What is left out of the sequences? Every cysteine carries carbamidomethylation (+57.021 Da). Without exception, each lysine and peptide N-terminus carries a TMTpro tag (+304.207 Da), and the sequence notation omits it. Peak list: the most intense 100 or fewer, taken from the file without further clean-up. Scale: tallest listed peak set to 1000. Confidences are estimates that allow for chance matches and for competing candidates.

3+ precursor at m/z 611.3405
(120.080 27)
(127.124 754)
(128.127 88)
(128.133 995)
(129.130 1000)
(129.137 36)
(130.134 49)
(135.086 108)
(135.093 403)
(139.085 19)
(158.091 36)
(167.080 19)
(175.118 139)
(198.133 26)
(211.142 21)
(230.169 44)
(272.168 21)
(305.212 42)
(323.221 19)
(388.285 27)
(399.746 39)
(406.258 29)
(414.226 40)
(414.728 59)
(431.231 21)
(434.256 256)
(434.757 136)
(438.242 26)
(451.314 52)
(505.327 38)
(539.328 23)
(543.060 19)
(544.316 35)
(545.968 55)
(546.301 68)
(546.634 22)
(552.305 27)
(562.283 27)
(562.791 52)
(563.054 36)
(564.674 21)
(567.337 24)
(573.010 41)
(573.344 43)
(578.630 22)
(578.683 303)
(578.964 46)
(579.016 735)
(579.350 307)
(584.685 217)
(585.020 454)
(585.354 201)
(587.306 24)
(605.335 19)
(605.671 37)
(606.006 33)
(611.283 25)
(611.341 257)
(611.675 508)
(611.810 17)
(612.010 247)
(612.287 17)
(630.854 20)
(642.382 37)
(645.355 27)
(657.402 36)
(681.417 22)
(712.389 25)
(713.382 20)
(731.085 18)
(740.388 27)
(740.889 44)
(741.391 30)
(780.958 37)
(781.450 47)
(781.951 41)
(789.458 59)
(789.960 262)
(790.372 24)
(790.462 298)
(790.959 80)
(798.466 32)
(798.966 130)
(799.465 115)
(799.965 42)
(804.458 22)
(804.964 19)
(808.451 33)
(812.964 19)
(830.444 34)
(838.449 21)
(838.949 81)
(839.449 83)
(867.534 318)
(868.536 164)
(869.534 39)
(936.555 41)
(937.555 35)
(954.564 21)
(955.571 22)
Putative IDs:
  TVHRS(ph)PLLLGAQR [0.99]
Modifications: phosphorylation on S5; Formula: C71[13C]7H136N23[15N]2O23P; Precursor mass error: -8.6 ppm; Share of listed intensity explained: 53%; Measured neutral mass: 1831.000 Da; Order not fixed by the main ion series: P6-L7, G10-Q12
Peak assignments:
129.130 → tag reporter
128.133 → tag reporter
127.124 → tag reporter
611.675 → p³⁺ 13C
867.534 → y8
578.683 → p-H3PO4³⁺
611.341 → p³⁺
434.256 → b5-H3PO4²⁺
612.010 → p³⁺ 13C2
868.536 → y8 13C
175.118 → y1
434.757 → b5-H3PO4²⁺ 13C
128.127 → tag reporter
130.134 → tag reporter
781.450 → b4-NH3
305.212 → intact tag
936.555 → y9-H3PO4
399.746 → b4²⁺
869.534 → y8 13C2
505.327 → b2
605.671 → p-NH3³⁺
642.382 → b3
158.091 → y1-NH3
129.137 → tag reporter
657.402 → y6
937.555 → y9-H3PO4 13C
544.316 → y5
606.006 → p-NH3³⁺ 13C
406.258 → b1
587.306 → y10-NH3²⁺
539.328 → b7-H3PO4²⁺
431.231 → y4
605.335 → p-H2O³⁺

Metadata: Species in the dataset: Homo sapiens and Bos taurus. Conditions of this sample: strain: Expi293; material: cell line tryptic peptides; treatment: pooled quench conditions; extract: phosphopeptide enriched (Zr IMAC); pooled channels: Tris, hydroxylamine, methylamine quench. The protein sample was treated with trypsin for digestion. Acquisition: HCD on Orbitrap Ascend.